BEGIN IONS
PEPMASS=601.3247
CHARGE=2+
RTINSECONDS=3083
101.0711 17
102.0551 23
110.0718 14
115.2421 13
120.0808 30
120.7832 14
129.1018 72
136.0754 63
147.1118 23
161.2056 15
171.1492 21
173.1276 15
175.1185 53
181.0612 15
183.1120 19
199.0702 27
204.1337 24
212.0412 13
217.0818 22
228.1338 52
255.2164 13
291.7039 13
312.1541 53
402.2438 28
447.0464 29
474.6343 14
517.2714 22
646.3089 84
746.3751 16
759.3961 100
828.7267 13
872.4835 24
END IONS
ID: ESLLLEDNIR (0.99)
Mods: none; Precursor mass error: -0.1 ppm; Protein: Ceruloplasmin (CP, P00450); Protein's organism: Homo sapiens; Precursor neutral mass: 1200.635 Da; Cleavage: one end was not made by the enzyme; Stretches of unproven order: E1-S2, N8-I9
Annotated peaks: a(1) = 102.0551, y(1) = 175.1185, b(2)-H2O = 199.0702, b(2) = 217.0818, NI internal = 228.1338, b(3)-H2O = 312.1541, y(3) = 402.2438, y(4) = 517.2714, y(5) = 646.3089, y(6) = 759.3961, y(7) = 872.4835

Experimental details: Sample from Homo sapiens. Secretome of well-differentiated pediatric bronchial epithelial cultures was profiled after hRSV infection or mock infection. Apical and basolateral secretions were collected at 96 hours post-infection from cultures of three donors and compared by label-free proteomics. TCA/acetone precipitation, RapiGest, reduction/alkylation, trypsin digestion, C18 stage-tip desalting; nanoLC (C18, 90 min gradient) on Q Exactive, data-dependent HCD, label-free. Experimental condition: material: well-differentiated pediatric bronchial epithelial cell culture secretome; time: 96 hours post-infection. The proteins were cleaved with trypsin. Which instrument and fragmentation? Q Exactive and HCD.